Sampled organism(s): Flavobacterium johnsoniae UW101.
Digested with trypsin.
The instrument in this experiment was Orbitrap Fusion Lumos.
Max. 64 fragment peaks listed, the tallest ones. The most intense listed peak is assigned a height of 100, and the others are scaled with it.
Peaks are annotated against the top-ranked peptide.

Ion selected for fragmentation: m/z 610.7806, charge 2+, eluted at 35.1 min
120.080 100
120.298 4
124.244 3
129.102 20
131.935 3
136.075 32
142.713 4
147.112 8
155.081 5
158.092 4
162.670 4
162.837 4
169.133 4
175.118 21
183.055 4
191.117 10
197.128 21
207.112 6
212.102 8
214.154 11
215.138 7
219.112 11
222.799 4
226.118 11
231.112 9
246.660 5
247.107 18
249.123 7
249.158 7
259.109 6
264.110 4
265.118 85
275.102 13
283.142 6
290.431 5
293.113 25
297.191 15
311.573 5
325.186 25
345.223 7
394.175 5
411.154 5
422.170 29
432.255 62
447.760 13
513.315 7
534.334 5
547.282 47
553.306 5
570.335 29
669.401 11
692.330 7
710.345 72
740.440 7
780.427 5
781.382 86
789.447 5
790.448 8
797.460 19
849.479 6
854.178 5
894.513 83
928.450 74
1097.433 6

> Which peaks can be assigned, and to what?
175.118 → y(1)
345.223 → y(3)
432.255 → y(4)
547.282 → y(5)
710.345 → y(6)
781.382 → y(7)
928.450 → y(8)
293.113 → b(2)
158.092 → y(1)-NH3
692.330 → y(6)-H2O
275.102 → b(2)-H2O
422.170 → b(3)-H2O
265.118 → a(2)
191.117 → internal FA-CO
219.112 → internal FA
120.080 → imm(F)
136.075 → imm(Y)

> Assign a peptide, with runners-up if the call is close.
  EYFAYDSGIR (prob. 99%)

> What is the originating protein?
Aminopeptidase (Fjoh_4511, A5FBB6), residues 855 to 864.

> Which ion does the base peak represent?
m/z 120.080 is assigned as imm(F), that is, the immonium ion of phenylalanine.

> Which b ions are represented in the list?
b2.